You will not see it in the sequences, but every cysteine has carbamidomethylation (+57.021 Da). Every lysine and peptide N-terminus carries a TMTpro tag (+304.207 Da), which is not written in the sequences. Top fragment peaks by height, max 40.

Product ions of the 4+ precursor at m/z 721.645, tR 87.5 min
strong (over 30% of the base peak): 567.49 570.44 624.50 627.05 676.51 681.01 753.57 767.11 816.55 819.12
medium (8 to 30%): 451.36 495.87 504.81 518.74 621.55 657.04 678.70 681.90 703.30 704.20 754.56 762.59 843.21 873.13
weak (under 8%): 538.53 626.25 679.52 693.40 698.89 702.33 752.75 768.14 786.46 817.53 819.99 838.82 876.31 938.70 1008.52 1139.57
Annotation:
451.36	y1+
786.46	y4+
518.74	y6++
567.49	y7++
624.50	y8++
681.01	y9++
767.11	y11++
816.55	y12++
873.13	y13++
938.70	y14++
626.25	y14+++
1008.52	b6+
504.81	b6++
1139.57	b7+
570.44	b7++
627.05	b8++
676.51	b9++
762.59	b11++
819.12	b12++
876.31	b13++
753.57	b11-H2O++
Plausible peptides:
1) LM(ox)NESLMLVTALNPHIGYDK - strong, 95%
Mods: oxidation on M2
Elemental formula: C116[13C]14H213N27[15N]4O37S2
Theoretical neutral mass: 2882.5531 Da
Share of listed intensity explained: 79%
Bonds covered: 10 of 19
Taxon: Homo sapiens

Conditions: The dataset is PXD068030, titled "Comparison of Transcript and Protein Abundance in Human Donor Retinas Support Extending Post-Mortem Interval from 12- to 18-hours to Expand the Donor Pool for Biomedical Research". Sample from Homo sapiens. Conditions of this sample: material: retina (macular punch inferior to fovea); mixed in multiplex: post-mortem interval 12 h and 18 h, 7 donors; fraction: high pH fraction 32% acetonitrile. The digestion used trypsin. The fragmentation method was CID, and the measurements were made on Orbitrap Eclipse. Fragment m/z values are accurate only to about 0.5.